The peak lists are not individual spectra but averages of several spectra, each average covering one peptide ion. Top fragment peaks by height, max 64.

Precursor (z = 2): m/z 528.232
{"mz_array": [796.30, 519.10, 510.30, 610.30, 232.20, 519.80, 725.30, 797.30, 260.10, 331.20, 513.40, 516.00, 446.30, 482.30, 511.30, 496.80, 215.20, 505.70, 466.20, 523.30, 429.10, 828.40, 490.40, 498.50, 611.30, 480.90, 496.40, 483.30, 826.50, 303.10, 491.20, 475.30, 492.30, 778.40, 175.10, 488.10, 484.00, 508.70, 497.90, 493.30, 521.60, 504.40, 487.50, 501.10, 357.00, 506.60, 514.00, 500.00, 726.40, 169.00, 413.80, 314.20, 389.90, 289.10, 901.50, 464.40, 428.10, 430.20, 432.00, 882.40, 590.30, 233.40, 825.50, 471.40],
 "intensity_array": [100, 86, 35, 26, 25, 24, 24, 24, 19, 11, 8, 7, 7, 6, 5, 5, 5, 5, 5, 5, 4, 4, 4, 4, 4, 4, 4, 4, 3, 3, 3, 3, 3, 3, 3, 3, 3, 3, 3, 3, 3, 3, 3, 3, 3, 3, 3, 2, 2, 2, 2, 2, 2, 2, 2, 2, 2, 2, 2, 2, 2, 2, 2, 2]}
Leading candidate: C[Carbamidomethyl]VADSGYQR (confidence 99%)
Modified residues: carbamidomethylation on C1
Chemical formula: C42H66N14O16S
Organism: Schizosaccharomyces pombe
Order not shown by the fragments: C1-V2, Y7-Q8
Fragment assignments:
m/z 175.10: y(1)
m/z 232.20: a(2)
m/z 260.10: b(2)
m/z 331.20: b(3)
m/z 446.30: b(4)
m/z 466.20: y(3)
m/z 519.10: precursor-18^2+
m/z 523.30: y(4)
m/z 590.30: b(6)
m/z 610.30: y(5)
m/z 611.30: y(5) 13C
m/z 725.30: y(6)
m/z 726.40: y(6) 13C
m/z 778.40: y(7)-18
m/z 796.30: y(7)
m/z 797.30: y(7) 13C

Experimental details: This sample is of Schizosaccharomyces pombe origin. Fragmentation: CID. The fragment scans are low resolution (about ±0.5 m/z).